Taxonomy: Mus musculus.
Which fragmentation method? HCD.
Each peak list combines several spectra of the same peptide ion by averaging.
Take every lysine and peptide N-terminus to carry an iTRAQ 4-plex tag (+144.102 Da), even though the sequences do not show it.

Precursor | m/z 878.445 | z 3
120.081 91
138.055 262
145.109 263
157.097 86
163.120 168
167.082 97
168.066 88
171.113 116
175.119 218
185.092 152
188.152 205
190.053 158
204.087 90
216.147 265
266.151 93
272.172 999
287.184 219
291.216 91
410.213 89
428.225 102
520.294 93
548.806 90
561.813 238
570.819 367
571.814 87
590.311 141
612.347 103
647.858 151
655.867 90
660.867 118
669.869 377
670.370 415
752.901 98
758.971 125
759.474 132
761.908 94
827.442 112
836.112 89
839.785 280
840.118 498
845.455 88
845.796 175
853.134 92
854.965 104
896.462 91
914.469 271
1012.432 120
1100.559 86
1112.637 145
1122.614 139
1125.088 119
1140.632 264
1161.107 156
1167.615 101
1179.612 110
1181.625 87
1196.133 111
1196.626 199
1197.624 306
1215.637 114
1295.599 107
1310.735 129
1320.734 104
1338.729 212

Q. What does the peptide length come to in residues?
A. It contains 24 residues.

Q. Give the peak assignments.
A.
175.119: y1 +R
272.172: y2 +P
1295.599: y12
216.147: b1 +A
287.184: b2 +A
520.294: b9(2+)
1140.632: b10 +T
570.819: b10(2+)
1338.729: b12 +PT
669.869: b12(2+)
761.908: b14(2+) +PS
854.965: b16(2+) +VS
428.225: y4-H3PO4
612.347: y6-H3PO4
827.442: y8-H3PO4
914.469: y9-H3PO4
1197.624: y12-H3PO4
1125.088: y22-H3PO4(2+)
1122.614: b10-H2O
561.813: b10-H2O(2+)
660.867: b12-H2O(2+)
752.901: b14-H2O(2+)
188.152: a1
1112.637: a10
1310.735: a12
157.097: int PS-CO
167.082: int PS-H2O
185.092: int PS
266.151: int APP
120.081: imm(F)
145.109: intact tag
670.370: b12(2+) 13C

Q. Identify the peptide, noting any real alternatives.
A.
1) AAPPRPGTFTPTPSVSSQALSS(+79.97)PR	0.85
2) AAPPRPGTFTPTPSVSSQALS(+79.97)SPR	0.15

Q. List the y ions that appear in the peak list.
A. y1, y2 and y12.